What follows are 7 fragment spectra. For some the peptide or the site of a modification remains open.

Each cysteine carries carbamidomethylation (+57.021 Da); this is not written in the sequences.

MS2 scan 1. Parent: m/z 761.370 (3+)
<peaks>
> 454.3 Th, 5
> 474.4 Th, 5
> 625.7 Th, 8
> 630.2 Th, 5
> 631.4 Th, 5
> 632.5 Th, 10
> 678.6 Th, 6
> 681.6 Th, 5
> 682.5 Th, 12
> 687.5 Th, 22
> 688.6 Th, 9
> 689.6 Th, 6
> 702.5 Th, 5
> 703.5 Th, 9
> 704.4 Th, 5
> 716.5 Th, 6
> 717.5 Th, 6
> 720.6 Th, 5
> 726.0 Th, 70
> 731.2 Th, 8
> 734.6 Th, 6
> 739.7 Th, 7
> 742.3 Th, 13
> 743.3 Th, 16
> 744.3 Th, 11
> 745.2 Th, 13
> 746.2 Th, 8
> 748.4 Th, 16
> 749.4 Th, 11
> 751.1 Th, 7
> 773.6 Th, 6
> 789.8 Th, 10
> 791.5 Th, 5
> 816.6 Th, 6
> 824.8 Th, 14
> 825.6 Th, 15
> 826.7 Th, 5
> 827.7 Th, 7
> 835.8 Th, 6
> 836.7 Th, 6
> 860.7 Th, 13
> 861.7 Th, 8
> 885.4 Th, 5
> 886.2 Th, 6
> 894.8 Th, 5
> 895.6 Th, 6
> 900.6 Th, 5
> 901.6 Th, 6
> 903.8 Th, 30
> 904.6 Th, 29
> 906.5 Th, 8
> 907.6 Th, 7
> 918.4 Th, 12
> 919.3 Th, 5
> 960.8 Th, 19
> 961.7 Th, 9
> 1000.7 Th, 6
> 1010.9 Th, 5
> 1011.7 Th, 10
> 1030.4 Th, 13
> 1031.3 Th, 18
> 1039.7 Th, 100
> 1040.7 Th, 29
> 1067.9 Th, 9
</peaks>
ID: not identified

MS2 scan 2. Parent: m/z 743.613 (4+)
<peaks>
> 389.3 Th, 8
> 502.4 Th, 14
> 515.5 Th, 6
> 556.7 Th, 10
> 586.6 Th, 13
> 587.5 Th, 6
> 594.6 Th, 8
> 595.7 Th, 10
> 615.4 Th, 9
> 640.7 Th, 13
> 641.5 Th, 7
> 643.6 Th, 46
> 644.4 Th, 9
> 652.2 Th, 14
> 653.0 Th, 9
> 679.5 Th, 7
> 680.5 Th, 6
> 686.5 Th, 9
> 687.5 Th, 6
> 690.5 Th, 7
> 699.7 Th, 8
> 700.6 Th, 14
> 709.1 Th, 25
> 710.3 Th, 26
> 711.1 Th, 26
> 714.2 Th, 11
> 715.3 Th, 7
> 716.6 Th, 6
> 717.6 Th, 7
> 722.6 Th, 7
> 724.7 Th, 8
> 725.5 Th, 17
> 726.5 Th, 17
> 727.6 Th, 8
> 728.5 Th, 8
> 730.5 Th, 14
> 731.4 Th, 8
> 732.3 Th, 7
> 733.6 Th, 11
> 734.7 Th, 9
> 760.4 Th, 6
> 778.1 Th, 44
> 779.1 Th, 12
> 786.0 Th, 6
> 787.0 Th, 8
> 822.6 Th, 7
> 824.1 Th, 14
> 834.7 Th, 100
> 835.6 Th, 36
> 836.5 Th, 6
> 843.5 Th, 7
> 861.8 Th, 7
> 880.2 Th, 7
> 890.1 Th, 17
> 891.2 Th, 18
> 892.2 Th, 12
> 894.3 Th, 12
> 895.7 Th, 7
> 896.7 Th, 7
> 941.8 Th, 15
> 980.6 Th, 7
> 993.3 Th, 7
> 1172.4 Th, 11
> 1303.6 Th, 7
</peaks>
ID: VWTDEESNQTIIAGM[Oxidation]GELHLDIIVDR as its M+1 isotope
P(correct): 85%
Other candidates: none close
Calculated monoisotopic mass: 2969.4441 Da | Matched intensity: 42% | Bonds covered: 14 of 25 | Order not shown by the fragments: V1-D4, S7-Q9, A13-G14, G16-L18, V24-R26
Fragment ions:
<peaks>
> 389.3 Th, 8 y3
> 502.4 Th, 14 y4
> 515.5 Th, 6 unassigned
> 556.7 Th, 10 y15 3+
> 586.6 Th, 13 unassigned
> 587.5 Th, 6 unassigned
> 594.6 Th, 8 unassigned
> 595.7 Th, 10 unassigned
> 615.4 Th, 9 y5
> 640.7 Th, 13 y11 2+
> 641.5 Th, 7 unassigned
> 643.6 Th, 46 unassigned
> 644.4 Th, 9 unassigned
> 652.2 Th, 14 unassigned
> 653.0 Th, 9 unassigned
> 679.5 Th, 7 unassigned
> 680.5 Th, 6 unassigned
> 686.5 Th, 9 unassigned
> 687.5 Th, 6 unassigned
> 690.5 Th, 7 unassigned
> 699.7 Th, 8 unassigned
> 700.6 Th, 14 unassigned
> 709.1 Th, 25 y19 3+ or b12 2+
> 710.3 Th, 26 unassigned
> 711.1 Th, 26 unassigned
> 714.2 Th, 11 y12 2+
> 715.3 Th, 7 unassigned
> 716.6 Th, 6 unassigned
> 717.6 Th, 7 unassigned
> 722.6 Th, 7 unassigned
> 724.7 Th, 8 unassigned
> 725.5 Th, 17 unassigned
> 726.5 Th, 17 unassigned
> 727.6 Th, 8 unassigned
> 728.5 Th, 8 unassigned
> 730.5 Th, 14 y6
> 731.4 Th, 8 y6 13C
> 732.3 Th, 7 unassigned
> 733.6 Th, 11 y13-H2O 2+
> 734.7 Th, 9 unassigned
> 760.4 Th, 6 b6
> 778.1 Th, 44 y14 2+
> 779.1 Th, 12 unassigned
> 786.0 Th, 6 unassigned
> 787.0 Th, 8 unassigned
> 822.6 Th, 7 unassigned
> 824.1 Th, 14 y22 3+
> 834.7 Th, 100 y15 2+
> 835.6 Th, 36 unassigned
> 836.5 Th, 6 unassigned
> 843.5 Th, 7 y7
> 861.8 Th, 7 unassigned
> 880.2 Th, 7 unassigned
> 890.1 Th, 17 unassigned
> 891.2 Th, 18 y16 2+
> 892.2 Th, 12 unassigned
> 894.3 Th, 12 unassigned
> 895.7 Th, 7 unassigned
> 896.7 Th, 7 unassigned
> 941.8 Th, 15 y17 2+
> 980.6 Th, 7 y8
> 993.3 Th, 7 unassigned
> 1172.4 Th, 11 b10-H2O
> 1303.6 Th, 7 b11
</peaks>

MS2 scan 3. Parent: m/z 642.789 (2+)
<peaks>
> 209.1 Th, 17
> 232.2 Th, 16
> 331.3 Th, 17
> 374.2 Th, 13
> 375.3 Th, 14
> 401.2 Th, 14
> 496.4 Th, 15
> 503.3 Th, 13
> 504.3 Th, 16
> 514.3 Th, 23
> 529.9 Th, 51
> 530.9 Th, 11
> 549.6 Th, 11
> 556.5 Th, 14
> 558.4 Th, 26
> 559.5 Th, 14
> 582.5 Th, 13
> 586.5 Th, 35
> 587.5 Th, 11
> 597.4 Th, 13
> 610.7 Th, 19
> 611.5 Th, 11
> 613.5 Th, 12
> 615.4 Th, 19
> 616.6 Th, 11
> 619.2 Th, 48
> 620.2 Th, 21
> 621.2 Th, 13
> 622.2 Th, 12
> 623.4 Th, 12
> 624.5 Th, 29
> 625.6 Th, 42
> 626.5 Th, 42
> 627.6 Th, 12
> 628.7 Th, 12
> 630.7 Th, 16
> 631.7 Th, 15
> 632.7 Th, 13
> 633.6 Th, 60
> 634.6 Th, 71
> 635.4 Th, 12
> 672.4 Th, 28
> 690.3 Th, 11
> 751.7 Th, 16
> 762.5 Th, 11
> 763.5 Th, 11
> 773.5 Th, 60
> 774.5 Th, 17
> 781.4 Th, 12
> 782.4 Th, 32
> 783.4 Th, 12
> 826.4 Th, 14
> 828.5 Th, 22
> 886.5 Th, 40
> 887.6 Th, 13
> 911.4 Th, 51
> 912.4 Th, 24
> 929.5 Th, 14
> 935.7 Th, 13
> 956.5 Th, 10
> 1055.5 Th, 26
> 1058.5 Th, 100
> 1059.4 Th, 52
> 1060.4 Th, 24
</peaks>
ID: [Acetyl]-ALM[Oxidation]EYDESLR
P(correct): 85%
Other candidates: none close
Calculated monoisotopic mass: 1283.5704 Da | Matched intensity: 39% | Bonds covered: 7 of 9 | Order not shown by the fragments: S8-R10
Fragment ions:
<peaks>
> 209.1 Th, 17 b2-H2O
> 232.2 Th, 16 unassigned
> 331.3 Th, 17 unassigned
> 374.2 Th, 13 b3
> 375.3 Th, 14 y3
> 401.2 Th, 14 unassigned
> 496.4 Th, 15 unassigned
> 503.3 Th, 13 b4
> 504.3 Th, 16 y4
> 514.3 Th, 23 unassigned
> 529.9 Th, 51 y8 2+
> 530.9 Th, 11 unassigned
> 549.6 Th, 11 unassigned
> 556.5 Th, 14 unassigned
> 558.4 Th, 26 unassigned
> 559.5 Th, 14 unassigned
> 582.5 Th, 13 unassigned
> 586.5 Th, 35 y9 2+
> 587.5 Th, 11 unassigned
> 597.4 Th, 13 unassigned
> 610.7 Th, 19 unassigned
> 611.5 Th, 11 unassigned
> 613.5 Th, 12 unassigned
> 615.4 Th, 19 unassigned
> 616.6 Th, 11 unassigned
> 619.2 Th, 48 y5
> 620.2 Th, 21 y5 13C
> 621.2 Th, 13 unassigned
> 622.2 Th, 12 unassigned
> 623.4 Th, 12 unassigned
> 624.5 Th, 29 unassigned
> 625.6 Th, 42 unassigned
> 626.5 Th, 42 unassigned
> 627.6 Th, 12 unassigned
> 628.7 Th, 12 unassigned
> 630.7 Th, 16 unassigned
> 631.7 Th, 15 unassigned
> 632.7 Th, 13 unassigned
> 633.6 Th, 60 precursor-H2O 2+
> 634.6 Th, 71 unassigned
> 635.4 Th, 12 unassigned
> 672.4 Th, 28 unassigned
> 690.3 Th, 11 unassigned
> 751.7 Th, 16 unassigned
> 762.5 Th, 11 unassigned
> 763.5 Th, 11 unassigned
> 773.5 Th, 60 unassigned
> 774.5 Th, 17 unassigned
> 781.4 Th, 12 b6
> 782.4 Th, 32 y6
> 783.4 Th, 12 y6 13C
> 826.4 Th, 14 unassigned
> 828.5 Th, 22 unassigned
> 886.5 Th, 40 unassigned
> 887.6 Th, 13 unassigned
> 911.4 Th, 51 y7
> 912.4 Th, 24 y7 13C
> 929.5 Th, 14 unassigned
> 935.7 Th, 13 unassigned
> 956.5 Th, 10 unassigned
> 1055.5 Th, 26 unassigned
> 1058.5 Th, 100 y8
> 1059.4 Th, 52 y8 13C
> 1060.4 Th, 24 unassigned
</peaks>

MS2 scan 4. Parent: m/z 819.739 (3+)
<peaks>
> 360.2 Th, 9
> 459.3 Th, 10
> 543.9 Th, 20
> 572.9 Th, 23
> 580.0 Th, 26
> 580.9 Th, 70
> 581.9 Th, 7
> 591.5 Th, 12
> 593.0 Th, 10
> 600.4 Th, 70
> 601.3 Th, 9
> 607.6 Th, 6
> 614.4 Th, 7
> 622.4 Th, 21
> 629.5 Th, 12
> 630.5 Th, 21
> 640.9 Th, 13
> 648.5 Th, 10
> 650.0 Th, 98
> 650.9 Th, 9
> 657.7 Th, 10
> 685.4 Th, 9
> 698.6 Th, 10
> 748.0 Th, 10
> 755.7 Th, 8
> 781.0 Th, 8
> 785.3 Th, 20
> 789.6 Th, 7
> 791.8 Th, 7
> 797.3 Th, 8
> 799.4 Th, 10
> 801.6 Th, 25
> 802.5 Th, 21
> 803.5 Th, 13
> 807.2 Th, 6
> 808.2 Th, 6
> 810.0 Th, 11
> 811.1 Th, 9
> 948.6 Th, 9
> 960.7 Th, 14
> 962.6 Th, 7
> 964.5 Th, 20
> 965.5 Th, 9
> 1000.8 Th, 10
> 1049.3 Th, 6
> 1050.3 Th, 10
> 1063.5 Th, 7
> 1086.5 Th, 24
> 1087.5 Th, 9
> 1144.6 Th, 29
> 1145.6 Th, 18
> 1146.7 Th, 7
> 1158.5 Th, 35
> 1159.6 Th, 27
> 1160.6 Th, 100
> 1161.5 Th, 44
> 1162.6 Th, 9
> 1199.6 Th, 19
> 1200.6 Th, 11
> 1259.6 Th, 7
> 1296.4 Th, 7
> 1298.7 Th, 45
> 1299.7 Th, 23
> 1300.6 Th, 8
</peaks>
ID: AEQQLDKDSAIVPLYYYVNAR as its M+1 isotope
P(correct): 75%
Other candidates: none close
Fragment ions:
<peaks>
> 360.2 Th, 9 y3
> 459.3 Th, 10 y4
> 543.9 Th, 20 b10 2+
> 572.9 Th, 23 unassigned
> 580.0 Th, 26 y9 2+
> 580.9 Th, 70 unassigned
> 581.9 Th, 7 unassigned
> 591.5 Th, 12 b11-H2O 2+ or y15 3+
> 593.0 Th, 10 unassigned
> 600.4 Th, 70 b11 2+
> 601.3 Th, 9 unassigned
> 607.6 Th, 6 unassigned
> 614.4 Th, 7 unassigned
> 622.4 Th, 21 y5
> 629.5 Th, 12 y10 2+
> 630.5 Th, 21 unassigned
> 640.9 Th, 13 b12-H2O 2+
> 648.5 Th, 10 unassigned
> 650.0 Th, 98 b12 2+
> 650.9 Th, 9 unassigned
> 657.7 Th, 10 unassigned
> 685.4 Th, 9 b6
> 698.6 Th, 10 b13 2+
> 748.0 Th, 10 unassigned
> 755.7 Th, 8 unassigned
> 781.0 Th, 8 unassigned
> 785.3 Th, 20 y6
> 789.6 Th, 7 unassigned
> 791.8 Th, 7 unassigned
> 797.3 Th, 8 unassigned
> 799.4 Th, 10 unassigned
> 801.6 Th, 25 unassigned
> 802.5 Th, 21 unassigned
> 803.5 Th, 13 unassigned
> 807.2 Th, 6 unassigned
> 808.2 Th, 6 unassigned
> 810.0 Th, 11 unassigned
> 811.1 Th, 9 unassigned
> 948.6 Th, 9 y7
> 960.7 Th, 14 unassigned
> 962.6 Th, 7 unassigned
> 964.5 Th, 20 unassigned
> 965.5 Th, 9 unassigned
> 1000.8 Th, 10 y17 2+
> 1049.3 Th, 6 b18 2+
> 1050.3 Th, 10 unassigned
> 1063.5 Th, 7 unassigned
> 1086.5 Th, 24 b10
> 1087.5 Th, 9 b10 13C
> 1144.6 Th, 29 unassigned
> 1145.6 Th, 18 unassigned
> 1146.7 Th, 7 unassigned
> 1158.5 Th, 35 y9
> 1159.6 Th, 27 y9 13C
> 1160.6 Th, 100 unassigned
> 1161.5 Th, 44 unassigned
> 1162.6 Th, 9 unassigned
> 1199.6 Th, 19 b11
> 1200.6 Th, 11 b11 13C
> 1259.6 Th, 7 unassigned
> 1296.4 Th, 7 unassigned
> 1298.7 Th, 45 b12
> 1299.7 Th, 23 b12 13C
> 1300.6 Th, 8 unassigned
</peaks>

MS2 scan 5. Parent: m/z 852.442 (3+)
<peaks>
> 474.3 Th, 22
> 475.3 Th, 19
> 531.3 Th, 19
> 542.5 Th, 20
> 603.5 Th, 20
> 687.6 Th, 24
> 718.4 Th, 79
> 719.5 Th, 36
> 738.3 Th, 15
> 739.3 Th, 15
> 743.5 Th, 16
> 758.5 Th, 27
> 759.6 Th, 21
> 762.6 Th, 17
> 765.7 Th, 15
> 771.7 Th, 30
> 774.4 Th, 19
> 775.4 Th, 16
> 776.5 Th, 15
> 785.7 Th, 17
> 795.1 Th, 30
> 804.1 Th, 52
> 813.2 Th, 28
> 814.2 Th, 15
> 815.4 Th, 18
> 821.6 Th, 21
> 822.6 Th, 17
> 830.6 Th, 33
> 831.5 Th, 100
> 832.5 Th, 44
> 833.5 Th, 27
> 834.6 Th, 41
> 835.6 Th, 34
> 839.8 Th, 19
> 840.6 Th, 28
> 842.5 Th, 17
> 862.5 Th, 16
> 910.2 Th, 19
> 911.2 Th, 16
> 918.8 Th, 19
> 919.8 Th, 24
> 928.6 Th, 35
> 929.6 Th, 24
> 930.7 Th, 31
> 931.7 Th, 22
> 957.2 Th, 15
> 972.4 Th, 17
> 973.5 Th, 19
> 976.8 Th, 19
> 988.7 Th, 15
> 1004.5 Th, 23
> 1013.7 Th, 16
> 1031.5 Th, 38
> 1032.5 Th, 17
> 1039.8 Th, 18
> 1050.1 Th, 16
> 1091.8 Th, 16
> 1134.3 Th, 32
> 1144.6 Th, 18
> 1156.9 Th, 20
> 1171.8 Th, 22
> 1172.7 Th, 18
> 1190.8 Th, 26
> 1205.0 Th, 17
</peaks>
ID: ELFSAAVDHPETLLTVLDEWLR as its M+1 isotope
P(correct): 99%
Other candidates: none close
Calculated monoisotopic mass: 2553.3115 Da | Matched intensity: 42% | Bonds covered: 10 of 21 | Order not shown by the fragments: E1-L2, F3-S4, A5-L13, L17-D18
Fragment ions:
<peaks>
> 474.3 Th, 22 y3
> 475.3 Th, 19 unassigned
> 531.3 Th, 19 unassigned
> 542.5 Th, 20 unassigned
> 603.5 Th, 20 y4
> 687.6 Th, 24 unassigned
> 718.4 Th, 79 y5 or b7
> 719.5 Th, 36 unassigned
> 738.3 Th, 15 unassigned
> 739.3 Th, 15 unassigned
> 743.5 Th, 16 unassigned
> 758.5 Th, 27 unassigned
> 759.6 Th, 21 unassigned
> 762.6 Th, 17 b14 2+
> 765.7 Th, 15 unassigned
> 771.7 Th, 30 unassigned
> 774.4 Th, 19 unassigned
> 775.4 Th, 16 unassigned
> 776.5 Th, 15 unassigned
> 785.7 Th, 17 unassigned
> 795.1 Th, 30 unassigned
> 804.1 Th, 52 b15-H2O 2+
> 813.2 Th, 28 b15 2+
> 814.2 Th, 15 unassigned
> 815.4 Th, 18 b8-H2O
> 821.6 Th, 21 unassigned
> 822.6 Th, 17 unassigned
> 830.6 Th, 33 unassigned
> 831.5 Th, 100 y6
> 832.5 Th, 44 y6 13C
> 833.5 Th, 27 unassigned
> 834.6 Th, 41 unassigned
> 835.6 Th, 34 unassigned
> 839.8 Th, 19 unassigned
> 840.6 Th, 28 unassigned
> 842.5 Th, 17 unassigned
> 862.5 Th, 16 b16 2+
> 910.2 Th, 19 b17-H2O 2+ or y15-H2O 2+
> 911.2 Th, 16 unassigned
> 918.8 Th, 19 unassigned
> 919.8 Th, 24 unassigned
> 928.6 Th, 35 unassigned
> 929.6 Th, 24 unassigned
> 930.7 Th, 31 y7
> 931.7 Th, 22 y7 13C
> 957.2 Th, 15 unassigned
> 972.4 Th, 17 unassigned
> 973.5 Th, 19 unassigned
> 976.8 Th, 19 b18 2+
> 988.7 Th, 15 unassigned
> 1004.5 Th, 23 unassigned
> 1013.7 Th, 16 unassigned
> 1031.5 Th, 38 y8
> 1032.5 Th, 17 y8 13C
> 1039.8 Th, 18 y18 2+
> 1050.1 Th, 16 unassigned
> 1091.8 Th, 16 unassigned
> 1134.3 Th, 32 b20 2+
> 1144.6 Th, 18 y9
> 1156.9 Th, 20 y20 2+
> 1171.8 Th, 22 unassigned
> 1172.7 Th, 18 unassigned
> 1190.8 Th, 26 b21 2+
> 1205.0 Th, 17 unassigned
</peaks>

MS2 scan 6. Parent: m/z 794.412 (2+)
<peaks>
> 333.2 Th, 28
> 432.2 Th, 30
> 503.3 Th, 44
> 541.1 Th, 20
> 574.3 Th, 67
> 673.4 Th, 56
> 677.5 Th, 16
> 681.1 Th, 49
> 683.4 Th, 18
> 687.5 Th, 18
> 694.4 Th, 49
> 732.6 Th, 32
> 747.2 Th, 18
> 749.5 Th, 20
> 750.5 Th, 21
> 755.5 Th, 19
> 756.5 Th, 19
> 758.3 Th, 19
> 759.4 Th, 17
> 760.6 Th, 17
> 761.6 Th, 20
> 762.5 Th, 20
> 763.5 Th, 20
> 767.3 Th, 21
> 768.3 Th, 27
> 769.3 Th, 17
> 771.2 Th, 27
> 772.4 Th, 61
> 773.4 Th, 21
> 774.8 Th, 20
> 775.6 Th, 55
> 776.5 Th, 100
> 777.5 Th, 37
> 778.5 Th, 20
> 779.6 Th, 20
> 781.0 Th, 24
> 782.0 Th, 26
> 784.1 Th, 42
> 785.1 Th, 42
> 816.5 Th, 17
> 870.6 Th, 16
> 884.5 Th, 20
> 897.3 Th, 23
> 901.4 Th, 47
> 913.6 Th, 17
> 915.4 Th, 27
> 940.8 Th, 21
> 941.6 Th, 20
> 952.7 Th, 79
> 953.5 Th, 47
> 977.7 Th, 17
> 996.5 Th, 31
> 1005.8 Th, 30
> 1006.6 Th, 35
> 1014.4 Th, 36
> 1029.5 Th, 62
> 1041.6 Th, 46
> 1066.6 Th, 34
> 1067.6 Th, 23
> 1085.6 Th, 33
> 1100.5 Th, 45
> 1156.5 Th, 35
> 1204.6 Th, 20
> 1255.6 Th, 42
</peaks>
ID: SLTDAAQQ[Deamidated]VVAAVEGK
P(correct): 98%
Other candidates: none close
Calculated monoisotopic mass: 1586.8152 Da | Matched intensity: 39% | Bonds covered: 10 of 15 | Order not shown by the fragments: S1-L2, T3-A5, E14-K16
Fragment ions:
<peaks>
> 333.2 Th, 28 y3
> 432.2 Th, 30 y4
> 503.3 Th, 44 y5
> 541.1 Th, 20 b6-H2O
> 574.3 Th, 67 y6
> 673.4 Th, 56 y7
> 677.5 Th, 16 unassigned
> 681.1 Th, 49 unassigned
> 683.4 Th, 18 unassigned
> 687.5 Th, 18 unassigned
> 694.4 Th, 49 y14 2+
> 732.6 Th, 32 unassigned
> 747.2 Th, 18 unassigned
> 749.5 Th, 20 unassigned
> 750.5 Th, 21 unassigned
> 755.5 Th, 19 unassigned
> 756.5 Th, 19 unassigned
> 758.3 Th, 19 unassigned
> 759.4 Th, 17 unassigned
> 760.6 Th, 17 unassigned
> 761.6 Th, 20 unassigned
> 762.5 Th, 20 unassigned
> 763.5 Th, 20 unassigned
> 767.3 Th, 21 unassigned
> 768.3 Th, 27 unassigned
> 769.3 Th, 17 unassigned
> 771.2 Th, 27 unassigned
> 772.4 Th, 61 y8
> 773.4 Th, 21 y8 13C
> 774.8 Th, 20 unassigned
> 775.6 Th, 55 unassigned
> 776.5 Th, 100 unassigned
> 777.5 Th, 37 unassigned
> 778.5 Th, 20 unassigned
> 779.6 Th, 20 unassigned
> 781.0 Th, 24 unassigned
> 782.0 Th, 26 unassigned
> 784.1 Th, 42 unassigned
> 785.1 Th, 42 precursor-H2O 2+
> 816.5 Th, 17 b8
> 870.6 Th, 16 unassigned
> 884.5 Th, 20 unassigned
> 897.3 Th, 23 unassigned
> 901.4 Th, 47 y9
> 913.6 Th, 17 unassigned
> 915.4 Th, 27 b9
> 940.8 Th, 21 unassigned
> 941.6 Th, 20 unassigned
> 952.7 Th, 79 unassigned
> 953.5 Th, 47 unassigned
> 977.7 Th, 17 unassigned
> 996.5 Th, 31 b10-H2O
> 1005.8 Th, 30 unassigned
> 1006.6 Th, 35 unassigned
> 1014.4 Th, 36 b10
> 1029.5 Th, 62 y10
> 1041.6 Th, 46 unassigned
> 1066.6 Th, 34 unassigned
> 1067.6 Th, 23 unassigned
> 1085.6 Th, 33 b11
> 1100.5 Th, 45 y11
> 1156.5 Th, 35 b12
> 1204.6 Th, 20 unassigned
> 1255.6 Th, 42 b13
</peaks>

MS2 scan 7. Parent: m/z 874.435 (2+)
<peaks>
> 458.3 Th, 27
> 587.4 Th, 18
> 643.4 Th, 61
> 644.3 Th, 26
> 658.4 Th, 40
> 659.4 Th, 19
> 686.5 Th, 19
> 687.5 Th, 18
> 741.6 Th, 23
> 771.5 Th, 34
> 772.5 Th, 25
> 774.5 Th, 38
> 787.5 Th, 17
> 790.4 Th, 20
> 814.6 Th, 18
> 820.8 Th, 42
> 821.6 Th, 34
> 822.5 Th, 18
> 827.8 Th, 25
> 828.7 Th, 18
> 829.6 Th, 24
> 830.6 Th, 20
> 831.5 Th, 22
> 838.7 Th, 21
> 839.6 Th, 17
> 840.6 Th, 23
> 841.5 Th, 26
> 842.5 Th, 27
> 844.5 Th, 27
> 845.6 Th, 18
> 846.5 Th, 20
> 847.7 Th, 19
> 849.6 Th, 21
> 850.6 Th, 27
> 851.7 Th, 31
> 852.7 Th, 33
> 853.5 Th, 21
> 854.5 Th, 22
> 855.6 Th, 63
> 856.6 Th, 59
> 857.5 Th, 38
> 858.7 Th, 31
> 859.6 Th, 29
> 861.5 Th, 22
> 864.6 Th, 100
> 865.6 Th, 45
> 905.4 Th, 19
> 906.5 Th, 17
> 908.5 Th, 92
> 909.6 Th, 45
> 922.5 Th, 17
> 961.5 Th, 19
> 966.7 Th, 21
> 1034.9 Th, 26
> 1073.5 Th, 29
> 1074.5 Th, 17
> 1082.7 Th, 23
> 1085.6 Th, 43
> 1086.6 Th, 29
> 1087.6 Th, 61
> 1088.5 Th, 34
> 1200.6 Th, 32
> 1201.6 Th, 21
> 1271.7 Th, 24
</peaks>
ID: unidentified

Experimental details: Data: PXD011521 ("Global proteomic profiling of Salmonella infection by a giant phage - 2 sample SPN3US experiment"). The peptides result from digestion with trypsin. For these measurements the instrument was LTQ Orbitrap Velos. The fragment scans are low resolution (about ±0.5 m/z).